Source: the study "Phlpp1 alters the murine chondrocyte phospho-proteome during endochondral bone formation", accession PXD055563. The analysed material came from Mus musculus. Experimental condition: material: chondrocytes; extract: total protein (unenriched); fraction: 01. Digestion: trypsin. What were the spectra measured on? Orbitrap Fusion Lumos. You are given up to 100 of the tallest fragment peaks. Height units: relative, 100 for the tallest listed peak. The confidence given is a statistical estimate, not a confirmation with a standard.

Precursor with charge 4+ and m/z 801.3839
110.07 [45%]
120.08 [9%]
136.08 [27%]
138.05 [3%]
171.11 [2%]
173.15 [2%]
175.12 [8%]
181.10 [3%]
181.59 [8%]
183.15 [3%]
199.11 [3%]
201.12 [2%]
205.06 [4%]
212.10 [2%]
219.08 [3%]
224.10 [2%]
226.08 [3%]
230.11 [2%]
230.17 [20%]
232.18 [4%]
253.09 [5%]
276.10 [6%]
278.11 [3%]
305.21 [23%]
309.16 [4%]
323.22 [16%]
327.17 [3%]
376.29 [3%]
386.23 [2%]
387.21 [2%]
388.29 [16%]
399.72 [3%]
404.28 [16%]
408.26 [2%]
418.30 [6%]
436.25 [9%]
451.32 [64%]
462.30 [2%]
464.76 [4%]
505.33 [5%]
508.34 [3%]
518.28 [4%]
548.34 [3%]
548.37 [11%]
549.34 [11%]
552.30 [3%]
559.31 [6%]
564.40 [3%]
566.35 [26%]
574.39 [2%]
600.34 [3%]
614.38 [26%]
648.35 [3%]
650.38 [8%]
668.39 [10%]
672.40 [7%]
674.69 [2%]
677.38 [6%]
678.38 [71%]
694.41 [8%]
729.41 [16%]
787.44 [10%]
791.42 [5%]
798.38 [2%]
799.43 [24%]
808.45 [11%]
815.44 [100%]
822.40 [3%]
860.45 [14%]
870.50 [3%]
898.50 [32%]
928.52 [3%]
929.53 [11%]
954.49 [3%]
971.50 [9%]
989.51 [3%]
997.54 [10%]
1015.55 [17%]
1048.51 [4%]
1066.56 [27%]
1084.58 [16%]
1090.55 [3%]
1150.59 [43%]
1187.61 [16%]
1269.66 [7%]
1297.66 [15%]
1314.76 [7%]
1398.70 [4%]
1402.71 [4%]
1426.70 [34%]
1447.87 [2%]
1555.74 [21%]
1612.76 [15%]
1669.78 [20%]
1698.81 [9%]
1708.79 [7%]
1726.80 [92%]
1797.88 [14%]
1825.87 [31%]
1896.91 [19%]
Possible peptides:
* (tmtpro)-VTYMVHDFEEGGGVAMGM(ox)YNQDK(tmtpro) (0.50)
* (tmtpro)-VTYMVHDFEEGGGVAM(ox)GMYNQDK(tmtpro) (0.45)
Protein match: Isocitrate dehydrogenase [NADP] cytoplasmic (Idh1, O88844)
Observed mass: 3201.506 Da
Ions assigned (best match): 1726.80 = b13, 451.32 = y1, 110.07 = imm. H, 1150.59 = b7, 1426.70 = b9, 898.50 = b5, 1825.87 = b14, 136.08 = imm. Y, 566.35 = y2, 799.43 = b4, 305.21 = cleaved tag, 1555.74 = b10, 1669.78 = b12, 1896.91 = b15, 404.28 = b1, 1297.66 = b8, 1612.76 = b11, 1797.88 = a14, 808.45 = y4, 668.39 = b3, 1698.81 = a13, 971.50 = y5, 120.08 = imm. F, 650.38 = b3-H2O, 694.41 = y3, 1708.79 = b13-H2O, 1269.66 = a8, 677.38 = y3-NH3, 253.09 = internal HD, 505.33 = b2, 791.42 = y4-NH3, 518.28 = b6++, 1398.70 = a9, 205.06 = internal GM(ox), 278.11 = internal YN, 376.29 = a1, 954.49 = y5-NH3, 870.50 = a5, 548.34 = y2-H2O, 171.11 = internal VA
Likely interfering peptide: (tmtpro)-MLEHLSSLPTQMDYK(tmtpro) (3+, m/z 801.10): 549.34 = b2, 614.38 = y2, 678.38 = b3, 729.41 = y3, 815.44 = b4, 860.45 = y4, 928.52 = b5, 1015.55 = b6